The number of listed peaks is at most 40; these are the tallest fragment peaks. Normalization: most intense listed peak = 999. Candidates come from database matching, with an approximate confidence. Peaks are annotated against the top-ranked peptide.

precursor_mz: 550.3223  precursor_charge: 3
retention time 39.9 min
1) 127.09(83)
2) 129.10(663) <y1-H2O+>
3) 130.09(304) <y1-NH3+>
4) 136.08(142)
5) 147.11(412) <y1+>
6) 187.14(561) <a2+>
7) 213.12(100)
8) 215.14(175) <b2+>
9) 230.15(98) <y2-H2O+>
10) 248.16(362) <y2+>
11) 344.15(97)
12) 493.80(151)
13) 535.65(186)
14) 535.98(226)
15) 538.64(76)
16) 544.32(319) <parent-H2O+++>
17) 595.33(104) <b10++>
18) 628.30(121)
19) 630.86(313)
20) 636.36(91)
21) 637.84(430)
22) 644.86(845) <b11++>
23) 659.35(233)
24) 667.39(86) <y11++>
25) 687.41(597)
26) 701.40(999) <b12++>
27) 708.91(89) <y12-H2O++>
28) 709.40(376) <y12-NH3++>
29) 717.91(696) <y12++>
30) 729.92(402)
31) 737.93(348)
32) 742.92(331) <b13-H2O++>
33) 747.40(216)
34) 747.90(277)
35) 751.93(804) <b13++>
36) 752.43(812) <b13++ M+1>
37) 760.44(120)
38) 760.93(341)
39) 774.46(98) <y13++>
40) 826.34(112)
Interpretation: TLTFNRTRQAVITK
How sure: confident, 99%
Mods: none
Elemental formula: C72H125N23O21
Error: +1.8 ppm
Matched intensity: 64%
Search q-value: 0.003
Species: Homo sapiens
Precursor neutral mass: 1647.945 Da

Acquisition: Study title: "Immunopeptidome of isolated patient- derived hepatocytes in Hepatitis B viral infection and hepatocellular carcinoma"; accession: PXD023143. Species of origin: Homo sapiens. Sample details: extract: HLA-I bound peptides (immunoprecipitation). These peptides were analyzed without prior protease digestion. Acquisition details: instrument Orbitrap Fusion Lumos, fragmentation HCD.